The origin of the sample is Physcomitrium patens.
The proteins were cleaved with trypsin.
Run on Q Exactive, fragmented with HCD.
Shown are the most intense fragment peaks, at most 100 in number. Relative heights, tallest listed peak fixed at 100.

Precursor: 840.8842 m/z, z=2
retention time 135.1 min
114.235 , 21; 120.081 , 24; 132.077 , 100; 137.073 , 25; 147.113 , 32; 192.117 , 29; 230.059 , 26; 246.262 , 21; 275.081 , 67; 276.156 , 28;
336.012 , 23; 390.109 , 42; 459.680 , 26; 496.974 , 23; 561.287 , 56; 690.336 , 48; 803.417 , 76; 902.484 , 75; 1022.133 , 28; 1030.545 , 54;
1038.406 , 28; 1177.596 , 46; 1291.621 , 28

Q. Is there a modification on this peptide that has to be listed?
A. Yes, the peptide has carbamidomethylation on C2.

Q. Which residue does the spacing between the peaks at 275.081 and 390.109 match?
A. The match is aspartate (D): gap 115.028, residue mass 115.027.

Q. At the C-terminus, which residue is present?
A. Lysine, i.e. K.

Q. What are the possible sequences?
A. NC[Carbamidomethyl]DNFQVLEADVEK (0.99)

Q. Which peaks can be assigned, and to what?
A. F immonium (120.08) | y1+ (147.11) | b2+ (275.08) | y2+ (276.16) | b3+ (390.11) | y5+ (561.29) | y6+ (690.34) | y7+ (803.42) | y8+ (902.48) | y9+ (1030.55)

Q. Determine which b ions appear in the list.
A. b2 and b3.

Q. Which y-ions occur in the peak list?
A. y1, y2, y5, y6, y7, y8 and y9.